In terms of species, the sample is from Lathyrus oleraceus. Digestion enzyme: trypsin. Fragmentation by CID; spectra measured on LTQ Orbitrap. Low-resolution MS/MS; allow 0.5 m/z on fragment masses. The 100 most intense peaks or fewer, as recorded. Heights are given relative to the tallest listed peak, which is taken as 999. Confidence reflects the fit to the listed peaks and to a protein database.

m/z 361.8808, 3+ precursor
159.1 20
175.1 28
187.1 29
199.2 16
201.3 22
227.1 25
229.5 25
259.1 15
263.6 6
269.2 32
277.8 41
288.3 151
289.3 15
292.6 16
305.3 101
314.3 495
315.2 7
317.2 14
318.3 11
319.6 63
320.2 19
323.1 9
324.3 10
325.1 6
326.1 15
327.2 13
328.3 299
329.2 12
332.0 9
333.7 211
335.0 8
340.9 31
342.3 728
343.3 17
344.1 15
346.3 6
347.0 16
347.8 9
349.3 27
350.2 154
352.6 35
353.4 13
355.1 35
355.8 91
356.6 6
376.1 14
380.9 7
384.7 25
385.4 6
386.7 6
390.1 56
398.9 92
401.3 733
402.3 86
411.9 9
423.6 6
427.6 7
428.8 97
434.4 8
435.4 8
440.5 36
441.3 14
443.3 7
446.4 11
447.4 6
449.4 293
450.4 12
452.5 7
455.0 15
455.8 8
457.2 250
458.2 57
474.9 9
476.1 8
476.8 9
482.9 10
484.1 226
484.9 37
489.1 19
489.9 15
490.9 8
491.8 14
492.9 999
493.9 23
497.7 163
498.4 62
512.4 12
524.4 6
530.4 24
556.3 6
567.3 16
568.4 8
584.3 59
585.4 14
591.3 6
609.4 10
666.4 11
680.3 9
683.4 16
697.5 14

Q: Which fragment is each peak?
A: a2 (159.1), y1 (175.1), b2 (187.1), y3^2+ (201.3), b5^2+ (277.8), y2 (288.3), y5-H2O^2+ (305.3), y5^2+ (314.3), b6^2+ (342.3), prec-H2O^3+ (355.8), b7^2+ (398.9), y3 (401.3), y3 iso1 (402.3), y7^2+ (449.4), b4 (457.2), b4 iso1 (458.2), y8-H2O^2+ (484.1), y8^2+ (492.9), y4 (530.4)

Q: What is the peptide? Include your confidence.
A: VSRNPELIR (high, 99%)

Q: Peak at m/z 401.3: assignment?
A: It is y3 at m/z 401.3: the last 3 residues (LIR), charge 1+.

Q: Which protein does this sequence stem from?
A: 60S ribosomal protein L6 (KIW84_052090, A0A9D4WR70, Pisum sativum), residues 18 to 26.

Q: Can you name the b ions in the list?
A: b2, b4, b5, b6 and b7.

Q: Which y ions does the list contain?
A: y1, y2, y3, y4, y5, y7 and y8.